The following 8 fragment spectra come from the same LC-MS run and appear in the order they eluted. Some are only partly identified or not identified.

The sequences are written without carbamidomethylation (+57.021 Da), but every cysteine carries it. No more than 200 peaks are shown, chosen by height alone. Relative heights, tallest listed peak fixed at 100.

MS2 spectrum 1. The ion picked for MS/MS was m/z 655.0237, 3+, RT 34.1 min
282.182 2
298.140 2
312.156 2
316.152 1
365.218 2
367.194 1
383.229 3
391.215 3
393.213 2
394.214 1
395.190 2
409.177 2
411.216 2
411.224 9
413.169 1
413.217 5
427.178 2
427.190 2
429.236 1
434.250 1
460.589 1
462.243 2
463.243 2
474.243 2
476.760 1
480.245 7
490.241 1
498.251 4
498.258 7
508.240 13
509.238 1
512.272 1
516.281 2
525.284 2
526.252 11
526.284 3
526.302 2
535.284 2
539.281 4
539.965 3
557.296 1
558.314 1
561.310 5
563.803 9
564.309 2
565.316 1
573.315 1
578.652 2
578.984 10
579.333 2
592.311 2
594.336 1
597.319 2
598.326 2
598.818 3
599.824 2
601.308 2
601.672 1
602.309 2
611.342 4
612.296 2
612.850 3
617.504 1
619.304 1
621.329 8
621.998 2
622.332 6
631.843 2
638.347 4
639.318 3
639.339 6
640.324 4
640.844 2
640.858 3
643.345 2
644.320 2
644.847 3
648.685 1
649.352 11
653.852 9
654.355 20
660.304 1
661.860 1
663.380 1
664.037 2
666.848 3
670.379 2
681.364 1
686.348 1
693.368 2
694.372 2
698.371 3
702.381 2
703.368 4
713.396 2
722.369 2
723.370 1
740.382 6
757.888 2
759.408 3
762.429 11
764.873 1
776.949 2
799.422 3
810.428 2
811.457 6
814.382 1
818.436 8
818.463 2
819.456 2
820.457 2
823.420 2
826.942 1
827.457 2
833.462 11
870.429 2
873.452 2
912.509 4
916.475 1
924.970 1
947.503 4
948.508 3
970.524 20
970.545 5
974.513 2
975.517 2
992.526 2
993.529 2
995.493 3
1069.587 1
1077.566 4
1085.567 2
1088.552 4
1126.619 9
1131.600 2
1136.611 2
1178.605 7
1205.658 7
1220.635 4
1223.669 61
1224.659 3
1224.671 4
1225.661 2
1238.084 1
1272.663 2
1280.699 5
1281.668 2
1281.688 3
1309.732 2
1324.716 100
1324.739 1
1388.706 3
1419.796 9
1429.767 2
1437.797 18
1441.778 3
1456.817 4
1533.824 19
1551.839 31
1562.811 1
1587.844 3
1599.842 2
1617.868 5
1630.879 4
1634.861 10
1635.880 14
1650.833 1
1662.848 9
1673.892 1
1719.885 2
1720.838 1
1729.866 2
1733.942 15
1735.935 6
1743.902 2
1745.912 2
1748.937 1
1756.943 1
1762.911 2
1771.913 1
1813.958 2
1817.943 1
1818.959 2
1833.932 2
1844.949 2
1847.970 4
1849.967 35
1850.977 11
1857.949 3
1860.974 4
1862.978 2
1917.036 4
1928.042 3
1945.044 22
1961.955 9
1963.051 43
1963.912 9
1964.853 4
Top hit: LDVTN[Ammonia-loss]LTPGVHAVHIHEK (75%); or something else (25%)
Explained peaks: y(12) at 1324.716, y(11) at 1223.669, p at 1963.051, y(17) at 1849.967, y(8) at 970.524, b(15)-NH3 at 1533.824, y(13) at 1437.797, y(15) at 1635.880, b(5)-H2O at 508.240, y(17) 13C at 1850.977, b(5) at 526.252, y(7) at 833.462, p-NH3³⁺ at 649.352, y(6) at 762.429, y(16)³⁺ at 578.984, y(10) at 1126.619, y(13)-H2O at 1419.796, y(10)²⁺ at 563.803, b(4)-H2O at 411.224, b(6)-H2O at 621.329, y(15)²⁺ at 818.436, y(11)-H2O at 1205.658, a(5) at 498.258, b(7) at 740.382, b(6)-H2O 13C at 622.332, b(6) at 639.339, y(15)-H2O at 1617.868, y(3) at 413.217, y(11) 13C at 1224.671, a(6) at 611.342, y(14)-NH3²⁺ at 759.408, y(9)-H2O²⁺ at 526.284, b(7)-H2O at 722.369, internal VTN[Ammonia-loss] at 298.140, b(12)²⁺ at 601.308, b(12)-H2O²⁺ at 592.311, y(10)²⁺ 13C at 564.309, internal TN[Ammonia-loss]L at 312.156, y(4) at 526.302, b(7)-H2O 13C at 723.370, b(4) at 429.236, y(8)-H2O²⁺ at 476.760, y(17)-H2O²⁺ at 916.475, y(9) at 1069.587, internal DVT at 316.152, internal DVTN[Ammonia-loss] at 413.169

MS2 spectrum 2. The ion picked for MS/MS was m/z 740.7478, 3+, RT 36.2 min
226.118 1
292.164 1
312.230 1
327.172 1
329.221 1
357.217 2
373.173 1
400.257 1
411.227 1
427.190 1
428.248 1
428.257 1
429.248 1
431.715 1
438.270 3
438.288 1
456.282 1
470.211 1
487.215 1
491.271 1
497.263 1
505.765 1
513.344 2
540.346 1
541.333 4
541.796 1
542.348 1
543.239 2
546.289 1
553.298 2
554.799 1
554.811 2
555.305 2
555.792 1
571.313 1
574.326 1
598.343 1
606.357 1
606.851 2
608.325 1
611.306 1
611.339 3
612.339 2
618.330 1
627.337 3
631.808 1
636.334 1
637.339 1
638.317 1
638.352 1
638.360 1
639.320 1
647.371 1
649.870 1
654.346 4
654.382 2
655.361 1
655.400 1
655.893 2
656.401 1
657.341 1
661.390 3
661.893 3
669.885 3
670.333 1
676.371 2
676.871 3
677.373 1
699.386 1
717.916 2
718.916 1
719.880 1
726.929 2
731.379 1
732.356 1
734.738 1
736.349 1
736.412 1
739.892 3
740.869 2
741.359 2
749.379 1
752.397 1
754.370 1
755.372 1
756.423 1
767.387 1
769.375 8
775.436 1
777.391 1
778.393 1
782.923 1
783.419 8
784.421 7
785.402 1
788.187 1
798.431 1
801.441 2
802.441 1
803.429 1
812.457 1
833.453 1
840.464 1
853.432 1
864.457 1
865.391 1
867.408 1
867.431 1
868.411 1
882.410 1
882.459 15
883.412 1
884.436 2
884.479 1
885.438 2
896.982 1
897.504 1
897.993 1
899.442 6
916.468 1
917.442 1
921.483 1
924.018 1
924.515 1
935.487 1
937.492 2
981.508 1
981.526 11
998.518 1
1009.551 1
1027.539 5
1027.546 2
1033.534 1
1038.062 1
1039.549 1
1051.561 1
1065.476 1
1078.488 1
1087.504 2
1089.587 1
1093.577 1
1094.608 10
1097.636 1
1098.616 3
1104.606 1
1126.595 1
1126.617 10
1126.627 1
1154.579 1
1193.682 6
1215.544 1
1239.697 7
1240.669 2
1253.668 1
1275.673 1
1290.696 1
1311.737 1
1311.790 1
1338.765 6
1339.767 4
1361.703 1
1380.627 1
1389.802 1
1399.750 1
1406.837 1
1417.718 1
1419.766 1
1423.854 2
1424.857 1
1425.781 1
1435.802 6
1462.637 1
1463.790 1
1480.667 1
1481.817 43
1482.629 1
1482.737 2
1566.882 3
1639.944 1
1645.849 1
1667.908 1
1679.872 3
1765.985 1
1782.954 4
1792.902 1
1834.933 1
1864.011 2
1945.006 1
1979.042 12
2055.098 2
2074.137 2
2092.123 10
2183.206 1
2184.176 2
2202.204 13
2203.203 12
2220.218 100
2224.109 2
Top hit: no peptide assigned

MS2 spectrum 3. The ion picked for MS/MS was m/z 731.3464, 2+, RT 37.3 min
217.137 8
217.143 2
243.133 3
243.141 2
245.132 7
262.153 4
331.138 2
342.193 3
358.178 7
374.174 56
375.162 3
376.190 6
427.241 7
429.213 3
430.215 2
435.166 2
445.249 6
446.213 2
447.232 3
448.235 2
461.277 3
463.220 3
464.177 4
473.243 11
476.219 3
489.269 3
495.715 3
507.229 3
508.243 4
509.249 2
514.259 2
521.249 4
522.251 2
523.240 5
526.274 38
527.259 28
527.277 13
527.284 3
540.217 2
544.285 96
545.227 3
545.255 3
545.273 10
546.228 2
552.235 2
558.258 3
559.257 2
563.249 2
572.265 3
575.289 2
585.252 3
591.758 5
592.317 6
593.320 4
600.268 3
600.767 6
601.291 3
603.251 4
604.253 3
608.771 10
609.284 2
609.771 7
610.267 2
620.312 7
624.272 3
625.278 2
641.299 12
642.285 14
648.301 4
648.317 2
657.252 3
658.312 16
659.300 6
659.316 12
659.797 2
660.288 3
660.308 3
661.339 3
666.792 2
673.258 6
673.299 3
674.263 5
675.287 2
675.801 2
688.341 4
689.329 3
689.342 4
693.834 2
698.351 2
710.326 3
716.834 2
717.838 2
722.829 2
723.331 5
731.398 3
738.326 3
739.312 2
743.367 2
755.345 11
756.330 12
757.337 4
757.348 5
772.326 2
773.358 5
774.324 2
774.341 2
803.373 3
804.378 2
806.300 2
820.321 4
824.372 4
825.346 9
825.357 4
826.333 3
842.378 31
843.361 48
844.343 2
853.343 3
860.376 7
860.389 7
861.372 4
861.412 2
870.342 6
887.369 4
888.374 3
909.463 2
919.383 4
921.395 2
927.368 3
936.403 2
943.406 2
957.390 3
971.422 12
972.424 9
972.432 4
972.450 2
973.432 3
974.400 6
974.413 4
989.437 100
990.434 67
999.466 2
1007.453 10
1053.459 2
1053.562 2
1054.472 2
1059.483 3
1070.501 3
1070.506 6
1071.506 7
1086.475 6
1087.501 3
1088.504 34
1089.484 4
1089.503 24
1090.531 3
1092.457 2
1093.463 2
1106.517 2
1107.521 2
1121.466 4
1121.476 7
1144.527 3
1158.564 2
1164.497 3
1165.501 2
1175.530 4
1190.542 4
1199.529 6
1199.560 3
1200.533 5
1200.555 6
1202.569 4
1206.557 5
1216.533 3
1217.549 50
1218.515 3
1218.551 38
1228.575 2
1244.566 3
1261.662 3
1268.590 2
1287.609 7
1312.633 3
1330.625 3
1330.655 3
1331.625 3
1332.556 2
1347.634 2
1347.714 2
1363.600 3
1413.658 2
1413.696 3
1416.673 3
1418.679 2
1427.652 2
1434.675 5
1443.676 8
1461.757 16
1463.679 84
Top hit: MIEVFS[Dehydrated]NDPANSR (70%); or MIEVFSND[Dehydrated]PANSR (15%)
Explained peaks (top candidate): y(9) at 989.437, y(5) at 544.285, y(9) 13C at 990.434, b(3) at 374.174, y(11) at 1217.549, y(11) 13C at 1218.551, y(5)-H2O at 526.274, y(10) at 1088.504, y(8) at 842.378, y(5)-NH3 at 527.259, y(10) 13C at 1089.503, y(6)-NH3 at 642.285, y(5)-H2O 13C at 527.277, y(7)-NH3 at 756.330, y(6)-H2O at 641.299, y(9)-H2O at 971.422, b(4) at 473.243, y(7)-H2O at 755.345, y(9)-H2O 13C at 972.424, y(8)-NH3 at 825.346, a(2) at 217.137, b(5) at 620.312, b(2) at 245.132, y(10)-NH3 at 1071.506, y(3)-H2O at 358.178, y(3) at 376.190, a(4) at 445.249, y(11)-NH3²⁺ at 600.767, y(6) at 659.300, a(5) at 592.317, y(11)-H2O at 1199.529, b(10) at 1086.475, b(11) at 1200.555, y(11)-H2O 13C at 1200.533, y(7) at 773.358, y(8)-H2O at 824.372, a(5) 13C at 593.320, y(2) at 262.153, y(9)-H2O 13C at 972.432, y(7)-NH3 13C at 757.337, y(12) at 1330.655, internal IEVF at 489.269, b(6) at 689.329, y(9)-H2O 13C2 at 973.432, y(4)-H2O at 429.213, a(6) at 661.339, internal IE at 243.133, y(10)-H2O at 1070.501, y(12)-H2O at 1312.633, y(11)-H2O²⁺ at 600.268, y(4) at 447.232, b(7) at 803.373, p-NH3²⁺ at 722.829, b(7) 13C at 804.378, internal FS[Dehydrated]N at 331.138, y(11)²⁺ at 609.284, y(4)-H2O 13C at 430.215

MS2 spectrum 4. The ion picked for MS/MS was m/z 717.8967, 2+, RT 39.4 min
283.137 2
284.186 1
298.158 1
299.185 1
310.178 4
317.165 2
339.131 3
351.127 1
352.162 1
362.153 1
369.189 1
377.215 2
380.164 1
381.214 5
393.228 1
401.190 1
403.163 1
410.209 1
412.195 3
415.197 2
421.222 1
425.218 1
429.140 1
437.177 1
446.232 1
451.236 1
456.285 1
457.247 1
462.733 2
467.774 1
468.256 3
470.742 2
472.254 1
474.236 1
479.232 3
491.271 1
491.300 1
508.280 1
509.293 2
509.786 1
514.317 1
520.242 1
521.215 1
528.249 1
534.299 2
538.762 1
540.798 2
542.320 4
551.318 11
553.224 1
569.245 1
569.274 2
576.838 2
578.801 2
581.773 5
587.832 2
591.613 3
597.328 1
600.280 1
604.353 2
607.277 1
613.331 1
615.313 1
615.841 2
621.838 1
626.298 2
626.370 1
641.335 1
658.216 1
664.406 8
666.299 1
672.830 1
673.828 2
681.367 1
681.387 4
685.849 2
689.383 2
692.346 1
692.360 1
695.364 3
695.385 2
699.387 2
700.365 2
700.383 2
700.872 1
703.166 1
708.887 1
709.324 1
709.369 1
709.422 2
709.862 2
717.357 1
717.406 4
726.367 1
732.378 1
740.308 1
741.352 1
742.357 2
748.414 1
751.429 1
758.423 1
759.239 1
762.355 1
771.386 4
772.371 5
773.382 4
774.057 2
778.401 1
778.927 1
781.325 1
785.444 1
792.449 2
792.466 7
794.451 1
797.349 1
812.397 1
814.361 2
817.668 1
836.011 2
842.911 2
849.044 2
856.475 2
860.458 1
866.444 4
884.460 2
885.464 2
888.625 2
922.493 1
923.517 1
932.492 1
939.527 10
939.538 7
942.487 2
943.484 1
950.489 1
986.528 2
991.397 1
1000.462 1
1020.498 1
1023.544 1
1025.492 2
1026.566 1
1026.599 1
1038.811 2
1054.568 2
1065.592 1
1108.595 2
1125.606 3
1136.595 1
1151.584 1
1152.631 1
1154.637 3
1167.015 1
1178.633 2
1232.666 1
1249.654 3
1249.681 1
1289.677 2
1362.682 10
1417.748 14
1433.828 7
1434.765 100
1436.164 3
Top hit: GKN[Ammonia-loss]NVFQIGLAYK (60%); or GKNN[Ammonia-loss]VFQIGLAYK (15%); or something else (25%)
Explained peaks (top candidate): p at 1434.765, y(5) at 551.318, y(8) at 939.527, y(6) at 664.406, y(7) at 792.466, y(3) at 381.214, b(7) at 771.386, y(2) at 310.178, b(8)-H2O at 866.444, b(11) at 1125.606, b(5)-NH3 at 479.232, y(11) at 1249.654, b(6)-NH3 at 626.298, b(9)-NH3²⁺ at 462.733, b(11)-NH3 at 1108.595, y(12)²⁺ at 689.383, y(5)-NH3 at 534.299, b(8) 13C at 885.464, b(10) at 1054.568, b(3) at 283.137, b(8) at 884.460, y(10) at 1152.631, p-H2O²⁺ at 708.887, b(4)-NH3 at 380.164, p-NH3²⁺ at 709.369, y(8)-NH3 at 922.493

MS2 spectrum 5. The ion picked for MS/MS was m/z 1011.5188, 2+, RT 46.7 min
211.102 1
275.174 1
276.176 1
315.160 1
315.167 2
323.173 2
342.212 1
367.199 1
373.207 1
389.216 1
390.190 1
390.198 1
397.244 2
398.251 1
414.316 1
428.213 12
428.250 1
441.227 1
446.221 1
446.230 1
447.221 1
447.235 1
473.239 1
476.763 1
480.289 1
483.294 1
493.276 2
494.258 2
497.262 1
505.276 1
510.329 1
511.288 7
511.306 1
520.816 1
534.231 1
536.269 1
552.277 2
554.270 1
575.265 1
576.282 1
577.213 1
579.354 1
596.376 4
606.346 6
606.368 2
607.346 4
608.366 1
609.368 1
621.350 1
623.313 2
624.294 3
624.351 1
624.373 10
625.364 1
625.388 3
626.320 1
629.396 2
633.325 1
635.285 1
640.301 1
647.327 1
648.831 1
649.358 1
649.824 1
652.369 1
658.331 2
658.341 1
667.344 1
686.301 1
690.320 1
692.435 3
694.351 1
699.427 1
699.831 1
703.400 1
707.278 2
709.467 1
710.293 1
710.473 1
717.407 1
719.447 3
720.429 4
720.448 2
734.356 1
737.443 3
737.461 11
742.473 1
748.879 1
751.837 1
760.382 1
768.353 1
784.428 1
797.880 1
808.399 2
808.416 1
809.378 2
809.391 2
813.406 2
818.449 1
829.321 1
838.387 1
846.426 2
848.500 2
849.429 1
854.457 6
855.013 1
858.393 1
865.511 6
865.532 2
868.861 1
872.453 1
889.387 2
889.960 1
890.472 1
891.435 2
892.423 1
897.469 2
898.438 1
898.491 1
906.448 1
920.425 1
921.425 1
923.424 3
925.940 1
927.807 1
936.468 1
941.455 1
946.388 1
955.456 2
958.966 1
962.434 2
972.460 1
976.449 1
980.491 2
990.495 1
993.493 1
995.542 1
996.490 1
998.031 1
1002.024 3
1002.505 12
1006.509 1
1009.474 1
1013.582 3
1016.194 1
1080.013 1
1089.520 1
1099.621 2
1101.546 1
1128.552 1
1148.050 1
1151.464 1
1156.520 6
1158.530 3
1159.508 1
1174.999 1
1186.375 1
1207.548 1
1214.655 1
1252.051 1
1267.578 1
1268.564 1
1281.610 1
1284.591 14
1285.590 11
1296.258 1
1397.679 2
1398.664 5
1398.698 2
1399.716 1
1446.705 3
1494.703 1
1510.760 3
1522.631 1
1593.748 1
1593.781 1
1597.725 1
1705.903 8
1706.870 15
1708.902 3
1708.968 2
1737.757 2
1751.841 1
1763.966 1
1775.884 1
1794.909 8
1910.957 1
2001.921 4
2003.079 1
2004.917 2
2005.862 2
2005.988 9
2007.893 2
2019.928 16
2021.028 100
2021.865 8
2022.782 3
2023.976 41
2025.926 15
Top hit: LNSPVIIQFSNGGAAYNAGK as its M+1 isotope (75%); or LNSPVIIQFSN[Deamidated]GGAAYNAGK (10%)
Explained peaks (top candidate): y(17) at 1706.870, y(13) at 1284.591, p-NH3²⁺ at 1002.505, y(13) 13C at 1285.590, b(7) at 737.461, b(6) at 624.373, b(5) at 511.288, y(12) at 1156.520, b(8) at 865.511, a(6) at 596.376, b(7)-NH3 at 720.429, p-H2O²⁺ at 1002.024, b(7)-H2O at 719.447, y(15) at 1510.760, b(6)-H2O at 606.368, y(9) at 808.399, y(5) at 552.277, internal SPVI at 397.244, b(5)-H2O at 493.276, b(8)-NH3 at 848.500, b(7)-H2O 13C at 720.448, b(5)-NH3 at 494.258, y(14) at 1397.679, y(18)²⁺ at 897.469, y(6) at 623.313, b(3) at 315.167, b(10) at 1099.621, y(18)-H2O at 1775.884, y(13)-NH3 at 1267.578, y(4) at 389.216, internal SPVI 13C at 398.251, y(11) at 1009.474, a(5) at 483.294, b(9)-NH3 at 995.542, y(3) at 275.174, y(7) at 694.351, y(8)-NH3 at 734.356

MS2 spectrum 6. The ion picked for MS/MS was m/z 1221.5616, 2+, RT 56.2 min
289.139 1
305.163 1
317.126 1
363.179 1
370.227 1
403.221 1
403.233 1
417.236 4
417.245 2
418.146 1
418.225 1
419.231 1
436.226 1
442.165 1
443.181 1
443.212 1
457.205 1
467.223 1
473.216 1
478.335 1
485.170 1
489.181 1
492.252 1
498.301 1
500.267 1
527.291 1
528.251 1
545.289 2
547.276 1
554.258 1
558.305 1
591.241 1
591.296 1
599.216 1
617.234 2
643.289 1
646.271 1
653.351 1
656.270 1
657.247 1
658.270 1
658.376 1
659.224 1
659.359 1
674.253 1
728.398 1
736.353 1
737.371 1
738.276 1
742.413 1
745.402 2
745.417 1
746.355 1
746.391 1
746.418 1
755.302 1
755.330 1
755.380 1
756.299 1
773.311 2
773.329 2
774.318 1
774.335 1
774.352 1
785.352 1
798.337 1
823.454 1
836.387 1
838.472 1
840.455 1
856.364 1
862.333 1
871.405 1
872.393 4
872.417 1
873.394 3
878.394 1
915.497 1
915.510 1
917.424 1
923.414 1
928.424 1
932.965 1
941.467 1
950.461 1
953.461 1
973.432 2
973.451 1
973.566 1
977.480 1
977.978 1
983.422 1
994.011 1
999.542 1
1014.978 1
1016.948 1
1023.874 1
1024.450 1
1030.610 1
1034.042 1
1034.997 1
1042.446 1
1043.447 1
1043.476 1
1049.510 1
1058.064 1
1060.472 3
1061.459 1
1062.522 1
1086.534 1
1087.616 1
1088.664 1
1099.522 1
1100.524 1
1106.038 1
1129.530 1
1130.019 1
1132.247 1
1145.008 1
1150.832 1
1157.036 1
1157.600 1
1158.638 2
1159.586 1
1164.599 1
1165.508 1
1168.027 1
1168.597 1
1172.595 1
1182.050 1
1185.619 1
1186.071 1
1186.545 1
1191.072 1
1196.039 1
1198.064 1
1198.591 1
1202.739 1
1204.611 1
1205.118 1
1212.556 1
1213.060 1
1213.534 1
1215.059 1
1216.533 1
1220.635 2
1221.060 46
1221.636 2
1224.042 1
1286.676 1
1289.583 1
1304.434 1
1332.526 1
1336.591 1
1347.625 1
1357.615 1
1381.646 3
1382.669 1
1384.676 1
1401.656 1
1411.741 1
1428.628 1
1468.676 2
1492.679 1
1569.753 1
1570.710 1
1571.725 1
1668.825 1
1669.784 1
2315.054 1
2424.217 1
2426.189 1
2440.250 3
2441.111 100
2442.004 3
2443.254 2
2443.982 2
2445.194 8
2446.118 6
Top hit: AGGMGDQGVVTSPDAFSQ[Deamidated]FWNAAK (40%); or AGGMGDQGVVTSPDAFSQFWN[Deamidated]AAK (35%); or AGGMGDQGVVTSPDAFSQFWNAAK as its M+1 isotope (10%); or something else (15%)
Protein: Type IX secretion system protein PorV domain-containing protein (D1631_08170, A0A3M7LDE2)
Location: 45-68
Species: Chryseobacterium nematophagum
Explained peaks (top candidate): b(10) at 872.393, b(12) at 1060.472, b(10) 13C at 873.394, b(9) at 773.329, b(7) at 617.234, b(11) at 973.432, b(9) 13C at 774.335, y(9) at 1099.522, y(14) at 1570.710, y(9) 13C at 1100.524, y(14) 13C at 1571.725, p-H2O²⁺ 13C at 1213.060, y(18)²⁺ at 977.480, b(12)-NH3 at 1043.447, b(4) at 317.126, b(6) at 489.181, p-H2O²⁺ at 1212.556, y(15) at 1669.784, y(18)²⁺ 13C at 977.978, y(4) at 403.233, b(7)-H2O at 599.216, b(8) at 674.253

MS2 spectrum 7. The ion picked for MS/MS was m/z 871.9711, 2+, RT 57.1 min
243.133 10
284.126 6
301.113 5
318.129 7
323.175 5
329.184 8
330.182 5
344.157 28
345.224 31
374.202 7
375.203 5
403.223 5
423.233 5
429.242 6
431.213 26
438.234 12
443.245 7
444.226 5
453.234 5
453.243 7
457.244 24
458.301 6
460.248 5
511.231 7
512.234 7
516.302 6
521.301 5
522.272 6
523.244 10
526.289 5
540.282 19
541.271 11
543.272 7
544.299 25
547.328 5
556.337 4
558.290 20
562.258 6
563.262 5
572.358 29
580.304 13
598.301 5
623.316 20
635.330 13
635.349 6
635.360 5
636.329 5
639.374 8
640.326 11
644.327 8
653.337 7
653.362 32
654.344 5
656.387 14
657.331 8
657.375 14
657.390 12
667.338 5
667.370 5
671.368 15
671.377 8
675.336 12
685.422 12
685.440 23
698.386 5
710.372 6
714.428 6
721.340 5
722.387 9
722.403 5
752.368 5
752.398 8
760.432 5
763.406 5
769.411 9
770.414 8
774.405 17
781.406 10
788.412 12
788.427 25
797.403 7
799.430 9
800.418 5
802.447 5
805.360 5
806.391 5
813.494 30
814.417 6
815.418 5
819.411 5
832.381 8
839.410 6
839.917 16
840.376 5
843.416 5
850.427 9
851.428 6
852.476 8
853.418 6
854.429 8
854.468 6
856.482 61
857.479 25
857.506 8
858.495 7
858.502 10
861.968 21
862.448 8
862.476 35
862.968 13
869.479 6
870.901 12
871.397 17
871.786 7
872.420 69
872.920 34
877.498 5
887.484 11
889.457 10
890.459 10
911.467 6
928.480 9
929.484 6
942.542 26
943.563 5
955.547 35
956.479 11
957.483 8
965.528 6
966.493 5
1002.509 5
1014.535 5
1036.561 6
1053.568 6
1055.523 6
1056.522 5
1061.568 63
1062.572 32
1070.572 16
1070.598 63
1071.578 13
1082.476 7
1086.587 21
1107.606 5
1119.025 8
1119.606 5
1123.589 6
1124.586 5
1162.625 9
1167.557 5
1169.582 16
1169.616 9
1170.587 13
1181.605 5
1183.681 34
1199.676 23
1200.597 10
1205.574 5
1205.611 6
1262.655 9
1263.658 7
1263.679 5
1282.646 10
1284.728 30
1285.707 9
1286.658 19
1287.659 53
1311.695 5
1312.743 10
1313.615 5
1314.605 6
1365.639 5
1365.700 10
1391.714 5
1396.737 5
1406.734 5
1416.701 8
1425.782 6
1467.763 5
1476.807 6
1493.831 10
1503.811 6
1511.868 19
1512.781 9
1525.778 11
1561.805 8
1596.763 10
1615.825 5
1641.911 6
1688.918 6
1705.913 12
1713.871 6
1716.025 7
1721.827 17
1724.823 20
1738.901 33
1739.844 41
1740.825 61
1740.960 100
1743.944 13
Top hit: TQ[Deamidated]N[Deamidated]LTIQEQLNIGIR (40%); or TQ[Deamidated]NLTIQEQLNIGIR as its M+1 isotope (35%); or TQN[Deamidated]LTIQEQLNIGIR as its M+1 isotope (25%)
Protein: 1-phosphatidylinositol phosphodiesterase (D1632_04085, A0A3M7LGE2)
Location: 88-102
Species: Chryseobacterium nematophagum
Explained peaks (top candidate): y(9) at 1070.598, y(10) at 1183.681, y(3) at 345.224, y(7) at 813.494, y(11) at 1284.728, y(5) at 572.358, y(8) at 942.542, y(6) at 685.440, a(3) at 318.129, y(9)-NH3 at 1053.568

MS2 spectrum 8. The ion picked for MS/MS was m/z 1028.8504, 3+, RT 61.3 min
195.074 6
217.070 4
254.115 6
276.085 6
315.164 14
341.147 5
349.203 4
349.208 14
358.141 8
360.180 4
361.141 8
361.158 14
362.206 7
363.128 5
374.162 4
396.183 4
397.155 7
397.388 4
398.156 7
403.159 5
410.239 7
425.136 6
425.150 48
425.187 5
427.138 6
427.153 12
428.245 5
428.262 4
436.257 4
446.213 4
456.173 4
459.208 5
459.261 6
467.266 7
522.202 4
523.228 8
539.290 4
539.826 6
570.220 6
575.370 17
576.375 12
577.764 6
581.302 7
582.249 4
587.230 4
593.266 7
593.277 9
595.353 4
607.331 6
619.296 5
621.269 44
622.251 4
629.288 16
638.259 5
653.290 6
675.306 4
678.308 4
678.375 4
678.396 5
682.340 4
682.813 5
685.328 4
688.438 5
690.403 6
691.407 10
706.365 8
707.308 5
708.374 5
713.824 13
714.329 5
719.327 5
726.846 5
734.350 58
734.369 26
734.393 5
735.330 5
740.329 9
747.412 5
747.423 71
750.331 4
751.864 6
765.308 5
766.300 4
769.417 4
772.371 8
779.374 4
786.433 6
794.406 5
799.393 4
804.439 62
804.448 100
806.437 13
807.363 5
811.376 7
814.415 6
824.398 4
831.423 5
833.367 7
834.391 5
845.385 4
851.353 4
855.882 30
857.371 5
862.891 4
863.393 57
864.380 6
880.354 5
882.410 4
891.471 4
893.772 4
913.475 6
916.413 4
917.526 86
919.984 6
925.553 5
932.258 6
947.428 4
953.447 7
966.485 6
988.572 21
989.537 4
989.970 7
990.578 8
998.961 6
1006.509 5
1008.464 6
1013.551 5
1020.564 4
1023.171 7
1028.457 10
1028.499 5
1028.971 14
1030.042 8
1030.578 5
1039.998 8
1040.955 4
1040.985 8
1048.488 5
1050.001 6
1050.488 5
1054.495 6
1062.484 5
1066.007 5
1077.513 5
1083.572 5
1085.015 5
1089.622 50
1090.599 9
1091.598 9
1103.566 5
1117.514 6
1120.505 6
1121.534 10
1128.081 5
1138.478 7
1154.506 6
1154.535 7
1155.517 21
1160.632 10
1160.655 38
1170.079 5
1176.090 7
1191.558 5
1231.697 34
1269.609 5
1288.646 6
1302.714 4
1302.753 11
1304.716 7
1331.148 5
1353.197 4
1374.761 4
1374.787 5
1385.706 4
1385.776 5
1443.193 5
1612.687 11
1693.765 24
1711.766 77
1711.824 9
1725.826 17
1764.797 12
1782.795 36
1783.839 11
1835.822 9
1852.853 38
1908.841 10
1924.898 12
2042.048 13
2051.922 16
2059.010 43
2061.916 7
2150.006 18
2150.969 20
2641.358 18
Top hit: M[Oxidation]NYPVIEYQTNGAN[Deamidated]VAAAATAIGGDLLTTK (65%); or M[Oxidation]NYPVIEYQTN[Deamidated]GANVAAAATAIGGDLLTTK (25%)
Protein: SusD/RagB family nutrient-binding outer membrane lipoprotein (D1632_16905, A0A3M7L8W0)
Location: 447-476
Species: Chryseobacterium nematophagum
Explained peaks (top candidate): y(8) at 804.448, y(9) at 917.526, b(15) at 1711.766, y(7) at 747.423, b(6) at 734.350, b(7) at 863.393, y(11) at 1089.622, b(3) at 425.150, b(5) at 621.269, y(12) at 1160.655, b(16) at 1782.795, y(13) at 1231.697, b(15)-H2O at 1693.765, y(10) at 988.572, b(21)-NH3 at 2150.969, b(21)-H2O at 2150.006, y(5) at 575.370, y(3) at 349.208, internal AAAT at 315.164, y(22)-NH3 at 2042.048, y(5) 13C at 576.375, b(18) at 1924.898, b(16)-H2O at 1764.797, b(14) at 1612.687, b(17)-H2O at 1835.822, a(5) at 593.277, y(24)²⁺ at 1176.090, a(3) at 397.155, p-NH3³⁺ at 1023.171, y(9)²⁺ at 459.261, y(8)-H2O at 786.433, y(13)-H2O²⁺ at 607.331, y(6) at 690.403, b(8)-H2O at 1008.464, b(9) at 1154.506, b(4) at 522.202, y(15)-H2O²⁺ at 678.375, b(7)-CH4SO at 799.393, b(7)-H2O at 845.385, y(14) at 1302.714

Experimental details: The sample comes from Chryseobacterium nematophagum. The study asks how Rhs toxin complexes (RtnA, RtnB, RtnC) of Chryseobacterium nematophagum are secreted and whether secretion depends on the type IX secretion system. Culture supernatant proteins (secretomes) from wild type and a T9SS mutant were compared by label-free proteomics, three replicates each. Recorded for this sample: material: culture supernatant (secreted proteins); time: overnight culture; extract: TCA precipitation. Proteins were subjected to digestion with trypsin. The peptides were measured on timsTOF HT.